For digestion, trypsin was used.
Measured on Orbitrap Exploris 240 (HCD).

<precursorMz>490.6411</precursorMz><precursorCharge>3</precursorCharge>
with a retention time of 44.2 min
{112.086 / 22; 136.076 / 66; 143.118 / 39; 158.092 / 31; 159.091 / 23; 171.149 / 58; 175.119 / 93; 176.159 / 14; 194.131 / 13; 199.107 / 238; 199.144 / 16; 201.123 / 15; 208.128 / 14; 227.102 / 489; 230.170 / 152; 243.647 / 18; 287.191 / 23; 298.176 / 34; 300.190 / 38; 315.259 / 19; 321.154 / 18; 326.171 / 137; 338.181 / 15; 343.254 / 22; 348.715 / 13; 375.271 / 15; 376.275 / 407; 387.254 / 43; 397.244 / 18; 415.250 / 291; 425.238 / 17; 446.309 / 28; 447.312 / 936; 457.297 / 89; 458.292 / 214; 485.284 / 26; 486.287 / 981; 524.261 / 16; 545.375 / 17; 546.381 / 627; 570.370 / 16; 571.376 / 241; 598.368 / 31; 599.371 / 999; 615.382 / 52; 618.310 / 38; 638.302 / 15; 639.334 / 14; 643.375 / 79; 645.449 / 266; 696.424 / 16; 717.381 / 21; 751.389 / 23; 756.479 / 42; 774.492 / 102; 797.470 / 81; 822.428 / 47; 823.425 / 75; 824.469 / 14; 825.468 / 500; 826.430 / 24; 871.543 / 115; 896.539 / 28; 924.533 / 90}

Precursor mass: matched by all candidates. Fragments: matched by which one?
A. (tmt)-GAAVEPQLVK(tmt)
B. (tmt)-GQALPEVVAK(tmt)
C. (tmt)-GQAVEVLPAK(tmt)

(B)

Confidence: 99%
Fragment annotation:
- 171.149: int(VV-CO)
- 199.107: int(PE-CO)
- 199.144: int(VV)
- 227.102: int(PE)
- 230.170: intact tag
- 287.191: b1
- 326.171: int(PEV)
- 376.275: y1
- 387.254: a2
- 397.244: b2-H2O
- 415.250: b2
- 425.238: int(PEVV)
- 447.312: y2
- 458.292: a3
- 486.287: b3
- 546.381: y3
- 571.376: a4
- 599.371: b4
- 645.449: y4
- 696.424: b5
- 756.479: y5-H2O
- 774.492: y5
- 797.470: a6
- 825.468: b6
- 871.543: y6
- 896.539: a7
- 924.533: b7